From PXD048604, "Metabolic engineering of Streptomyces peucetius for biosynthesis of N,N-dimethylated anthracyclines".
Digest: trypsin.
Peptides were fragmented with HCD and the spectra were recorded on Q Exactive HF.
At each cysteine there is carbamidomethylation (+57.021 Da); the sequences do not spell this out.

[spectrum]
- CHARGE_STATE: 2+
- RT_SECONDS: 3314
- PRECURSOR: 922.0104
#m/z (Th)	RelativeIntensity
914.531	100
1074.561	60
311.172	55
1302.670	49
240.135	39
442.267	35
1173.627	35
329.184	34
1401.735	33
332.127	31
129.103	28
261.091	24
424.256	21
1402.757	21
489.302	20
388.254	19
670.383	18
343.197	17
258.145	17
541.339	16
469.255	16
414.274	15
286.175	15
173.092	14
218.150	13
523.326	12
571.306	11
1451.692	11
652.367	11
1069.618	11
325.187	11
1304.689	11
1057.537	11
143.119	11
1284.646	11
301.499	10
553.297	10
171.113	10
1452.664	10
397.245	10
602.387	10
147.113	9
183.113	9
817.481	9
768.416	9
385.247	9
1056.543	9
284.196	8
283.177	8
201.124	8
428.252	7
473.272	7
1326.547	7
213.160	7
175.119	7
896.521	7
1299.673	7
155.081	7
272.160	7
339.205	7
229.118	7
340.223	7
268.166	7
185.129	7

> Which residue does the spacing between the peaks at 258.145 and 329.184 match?
For a gap of 71.039, the match is alanine (A), with residue mass 71.037.

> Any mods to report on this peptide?
No modifications to list.

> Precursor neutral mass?
It comes to 1842.006 Da, via (m/z − 1.00728) × 2.

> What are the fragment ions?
{"147.113": "y1", "218.150": "y2", "388.254": "y4", "489.302": "y5", "602.387": "y6", "817.481": "y9", "914.531": "y10", "1074.561": "y11", "1173.627": "y12", "1302.670": "y13", "1401.735": "y14", "258.145": "b3", "329.184": "b4", "442.267": "b5", "541.339": "b6", "670.383": "b7", "201.124": "y2-NH3", "896.521": "y10-H2O", "1056.543": "y11-H2O", "1057.537": "y11-NH3", "1284.646": "y13-H2O", "240.135": "b3-H2O", "311.172": "b4-H2O", "424.256": "b5-H2O", "523.326": "b6-H2O", "652.367": "b7-H2O", "129.103": "a2", "414.274": "a5", "143.119": "int. GL-CO", "155.081": "int. PG", "171.113": "int. GL", "173.092": "int. TA", "185.129": "int. AL", "213.160": "int. LV", "229.118": "int. VE", "268.166": "int. TAL-H2O", "272.160": "int. VTA", "284.196": "int. ALV", "286.175": "int. TAL", "343.197": "int. TGLA", "385.247": "int. VTAL"}

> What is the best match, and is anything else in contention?
GVTALVEVCPGGTLTGLAK
How sure: 0.90
Could also be: none found

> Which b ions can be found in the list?
b3, b4, b5, b6 and b7.

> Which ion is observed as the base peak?
m/z 914.531: y10, the last 10 residues (PGGTLTGLAK), charge 1+.

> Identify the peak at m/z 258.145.
m/z: 258.145 | Ion: b3 | Description: the first 3 residues (GVT), charge 1+

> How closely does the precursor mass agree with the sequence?
The m/z should be 922.0033 in theory, so the error is +7.7 ppm.